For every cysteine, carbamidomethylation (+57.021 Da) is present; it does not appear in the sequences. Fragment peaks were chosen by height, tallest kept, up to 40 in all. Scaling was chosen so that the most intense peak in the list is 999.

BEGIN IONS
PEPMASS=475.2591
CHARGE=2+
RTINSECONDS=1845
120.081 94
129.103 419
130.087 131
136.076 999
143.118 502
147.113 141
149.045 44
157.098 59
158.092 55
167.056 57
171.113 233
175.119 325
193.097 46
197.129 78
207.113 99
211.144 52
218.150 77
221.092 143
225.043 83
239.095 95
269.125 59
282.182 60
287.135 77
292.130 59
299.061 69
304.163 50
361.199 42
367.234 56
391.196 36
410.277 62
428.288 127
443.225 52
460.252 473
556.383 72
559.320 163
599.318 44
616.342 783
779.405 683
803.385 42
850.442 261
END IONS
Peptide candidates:
  VAYGVGVER: 99%
Mods: none
Chemical formula: C42H68N12O13
Matched intensity: 78%
Assignments: 175.119 -> y1, 304.163 -> y2, 460.252 -> y4, 559.320 -> y5, 616.342 -> y6, 779.405 -> y7, 850.442 -> y8, 171.113 -> b2, 391.196 -> b4, 158.092 -> y1-NH3, 287.135 -> y2-NH3, 443.225 -> y4-NH3, 599.318 -> y6-NH3, 143.118 -> a2, 129.103 -> int(GV-CO), 157.098 -> int(GV), 193.097 -> int(YG-CO), 221.092 -> int(YG), 292.130 -> int(AYG), 136.076 -> Y immonium

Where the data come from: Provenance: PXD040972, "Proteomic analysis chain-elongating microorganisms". Sample conditions: organism: Clostridium kluyveri-dominated enrichment culture; material: cell pellet; medium: mineral medium. Protease used: trypsin. Spectra from Q Exactive, fragmentation method HCD.